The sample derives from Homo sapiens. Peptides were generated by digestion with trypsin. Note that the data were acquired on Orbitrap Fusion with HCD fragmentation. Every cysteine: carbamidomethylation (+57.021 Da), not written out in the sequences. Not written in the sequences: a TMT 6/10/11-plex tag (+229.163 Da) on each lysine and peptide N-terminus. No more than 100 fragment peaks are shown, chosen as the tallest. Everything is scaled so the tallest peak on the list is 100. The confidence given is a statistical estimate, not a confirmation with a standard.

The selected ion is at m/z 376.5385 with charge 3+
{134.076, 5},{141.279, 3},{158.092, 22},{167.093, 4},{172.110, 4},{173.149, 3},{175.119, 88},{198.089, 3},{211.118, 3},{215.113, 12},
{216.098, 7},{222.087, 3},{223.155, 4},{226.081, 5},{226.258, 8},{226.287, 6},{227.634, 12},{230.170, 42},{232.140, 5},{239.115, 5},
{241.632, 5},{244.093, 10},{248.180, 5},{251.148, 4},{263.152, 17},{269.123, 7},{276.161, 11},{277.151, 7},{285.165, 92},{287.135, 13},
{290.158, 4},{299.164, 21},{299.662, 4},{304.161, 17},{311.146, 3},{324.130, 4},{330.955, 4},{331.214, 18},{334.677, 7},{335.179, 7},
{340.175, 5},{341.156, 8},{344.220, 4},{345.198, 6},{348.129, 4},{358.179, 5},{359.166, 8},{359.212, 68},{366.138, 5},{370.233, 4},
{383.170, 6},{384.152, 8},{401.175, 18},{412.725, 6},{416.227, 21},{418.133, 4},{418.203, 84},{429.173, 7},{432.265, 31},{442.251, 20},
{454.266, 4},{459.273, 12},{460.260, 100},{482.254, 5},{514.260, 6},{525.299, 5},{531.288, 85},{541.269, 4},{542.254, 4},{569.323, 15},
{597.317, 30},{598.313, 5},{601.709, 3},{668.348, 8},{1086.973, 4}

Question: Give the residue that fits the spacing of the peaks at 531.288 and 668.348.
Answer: Subtraction gives 137.060, which matches the residue mass of histidine (H) (137.059).

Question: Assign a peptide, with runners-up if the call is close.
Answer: ETHLNER (confident)

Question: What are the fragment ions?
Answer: y1-NH3 at 158.092 | y1 at 175.119 | internal TH-CO at 211.118 | internal NE-CO at 216.098 | internal HL-CO at 223.155 | internal NE-H2O at 226.081 | tag ion at 230.170 | internal TH at 239.115 | internal NE at 244.093 | internal HL at 251.148 | y2-NH3 at 287.135 | b3-H2O 2+ at 290.158 | b3 2+ at 299.164 | y2 at 304.161 | a1 at 331.214 | y5 2+ at 334.677 | b1 at 359.212 | y3-NH3 at 401.175 | b5 2+ at 412.725 | y3 at 418.203 | a2 at 432.265 | b2-H2O at 442.251 | b2 at 460.260 | y4-NH3 at 514.260 | y4 at 531.288 | a3 at 569.323 | b3 at 597.317 | y5 at 668.348